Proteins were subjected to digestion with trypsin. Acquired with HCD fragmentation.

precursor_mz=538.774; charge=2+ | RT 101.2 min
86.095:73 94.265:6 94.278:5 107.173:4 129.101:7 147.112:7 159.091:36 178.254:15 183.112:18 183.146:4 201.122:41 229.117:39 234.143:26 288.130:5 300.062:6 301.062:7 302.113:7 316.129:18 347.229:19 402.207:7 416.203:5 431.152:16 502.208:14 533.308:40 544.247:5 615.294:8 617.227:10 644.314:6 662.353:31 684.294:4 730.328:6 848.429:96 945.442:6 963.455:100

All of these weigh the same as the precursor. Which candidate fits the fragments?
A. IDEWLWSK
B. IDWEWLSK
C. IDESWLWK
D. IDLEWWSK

Answer: B
Ion types: b and y; matched: 7 for A, 10 for B, 4 for C and 5 for D.

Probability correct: 0.99
Peak identities: y7 at 963.46, y6 at 848.43, L/I immonium at 86.10, a2 at 201.12, y4 at 533.31, b2 at 229.12, W immonium at 159.09, y5 at 662.35, y2 at 234.14, y3 at 347.23, int(WE) at 316.13, int(WEW) at 502.21, int(WEWL) at 615.29, y1-H2O at 129.10, y1 at 147.11, int(DW) at 302.11, b5 at 730.33, y7-H2O at 945.44, y6-NH3++ at 416.20, b4 at 544.25